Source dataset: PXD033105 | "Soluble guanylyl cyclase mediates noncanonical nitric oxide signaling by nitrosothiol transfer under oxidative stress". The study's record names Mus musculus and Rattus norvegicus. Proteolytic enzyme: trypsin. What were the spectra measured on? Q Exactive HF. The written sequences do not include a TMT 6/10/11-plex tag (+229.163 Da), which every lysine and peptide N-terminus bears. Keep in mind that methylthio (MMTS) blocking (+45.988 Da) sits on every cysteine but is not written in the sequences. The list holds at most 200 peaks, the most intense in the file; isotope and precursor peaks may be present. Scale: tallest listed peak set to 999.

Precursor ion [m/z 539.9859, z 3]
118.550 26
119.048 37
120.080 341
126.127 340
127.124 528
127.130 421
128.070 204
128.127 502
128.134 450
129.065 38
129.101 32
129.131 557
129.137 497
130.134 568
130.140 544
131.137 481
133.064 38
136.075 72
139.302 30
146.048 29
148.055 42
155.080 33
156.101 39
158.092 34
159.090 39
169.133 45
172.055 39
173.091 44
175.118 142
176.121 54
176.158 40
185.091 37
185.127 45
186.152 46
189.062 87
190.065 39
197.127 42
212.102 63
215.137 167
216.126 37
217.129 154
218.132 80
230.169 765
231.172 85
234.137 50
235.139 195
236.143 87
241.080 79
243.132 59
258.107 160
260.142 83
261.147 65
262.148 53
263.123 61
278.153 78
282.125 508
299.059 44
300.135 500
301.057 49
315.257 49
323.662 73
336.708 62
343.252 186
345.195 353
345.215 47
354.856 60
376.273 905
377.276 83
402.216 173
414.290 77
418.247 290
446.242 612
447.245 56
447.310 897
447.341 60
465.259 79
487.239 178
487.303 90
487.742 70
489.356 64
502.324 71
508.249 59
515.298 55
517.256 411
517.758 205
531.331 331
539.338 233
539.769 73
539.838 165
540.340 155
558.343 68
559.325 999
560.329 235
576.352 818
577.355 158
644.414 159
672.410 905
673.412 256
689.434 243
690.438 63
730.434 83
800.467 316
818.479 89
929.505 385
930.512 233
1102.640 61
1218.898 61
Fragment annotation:
- y1 +K, 376.273
- y2 +A, 447.310
- y3 +E, 576.352
- y4 +L, 689.434
- y5 +E, 818.479
- b1 +D, 345.195
- b2 +T, 446.242
- b3 +L, 559.325
- b4 +L, 672.410
- b5 +Q, 800.467
- b6 +E, 929.505
- y3-18, 558.343
- y4-17^2, 336.708
- y6-17^2, 465.259
- a2, 418.247
- a3, 531.331
- a4, 644.414
- TL-18 internal, 197.127
- TL internal, 215.137
- EL internal, 243.132
- QE internal, 258.107
- tag ion, 230.169
- reporter, 126.127
- reporter, 127.124
- reporter, 127.130
- reporter, 128.127
- reporter, 128.134
- reporter, 129.131
- reporter, 129.137
- reporter, 130.134
- reporter, 130.140
- reporter, 131.137
- tag ion isotope, 231.172
- y1 isotope, 377.276
- b2 isotope, 447.245
- b3 isotope, 560.329
- y3 isotope, 577.355
- b4 isotope, 673.412
- y4 isotope, 690.438
- b6 isotope, 930.512
Possible identities:
* DTLLQELEAK (high)
Formula: C66[13C]8H126N14[15N]2O23; Error: -2.0 ppm; Bonds covered: 9 of 9; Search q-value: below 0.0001; From protein: GRIP and coiled-coil domain-containing protein 2 (Gcc2, D3ZZL9); Species: Rattus norvegicus; Order not fixed by the main ion series: none